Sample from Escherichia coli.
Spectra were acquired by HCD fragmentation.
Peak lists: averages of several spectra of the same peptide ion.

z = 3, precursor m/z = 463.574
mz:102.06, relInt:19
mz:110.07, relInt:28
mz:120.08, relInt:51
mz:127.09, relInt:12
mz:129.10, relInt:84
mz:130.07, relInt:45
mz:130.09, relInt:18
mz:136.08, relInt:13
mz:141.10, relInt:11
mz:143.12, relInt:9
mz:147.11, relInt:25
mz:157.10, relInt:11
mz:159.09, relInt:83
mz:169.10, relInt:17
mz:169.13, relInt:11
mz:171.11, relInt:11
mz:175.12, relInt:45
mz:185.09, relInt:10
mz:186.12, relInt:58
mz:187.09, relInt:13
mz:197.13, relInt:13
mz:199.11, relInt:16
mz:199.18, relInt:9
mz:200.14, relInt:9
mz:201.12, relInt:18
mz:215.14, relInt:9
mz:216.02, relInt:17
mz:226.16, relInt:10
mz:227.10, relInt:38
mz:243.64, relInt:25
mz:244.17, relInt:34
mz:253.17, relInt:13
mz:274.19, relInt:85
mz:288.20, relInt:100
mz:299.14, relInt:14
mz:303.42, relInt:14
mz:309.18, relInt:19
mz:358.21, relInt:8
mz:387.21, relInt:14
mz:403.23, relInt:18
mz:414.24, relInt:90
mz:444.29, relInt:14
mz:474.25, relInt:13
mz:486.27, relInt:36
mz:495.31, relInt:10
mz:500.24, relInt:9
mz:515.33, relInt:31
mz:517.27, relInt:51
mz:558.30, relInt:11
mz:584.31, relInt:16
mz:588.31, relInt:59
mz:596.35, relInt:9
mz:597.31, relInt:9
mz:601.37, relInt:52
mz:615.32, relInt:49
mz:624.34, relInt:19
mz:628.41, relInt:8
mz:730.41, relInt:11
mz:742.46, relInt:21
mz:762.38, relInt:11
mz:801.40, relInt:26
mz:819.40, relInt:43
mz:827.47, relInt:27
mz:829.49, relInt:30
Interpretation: KPNFAGWANDIR (99%)
Peak assignments: imm F 120.08; imm W 159.09; y1 175.12; b2 226.16; y2 288.20; y3 403.23; y4-NH3 500.24; y4 517.27; b5 558.30; y5 588.31; b6-H2O 597.31; b6 615.32; b7 801.40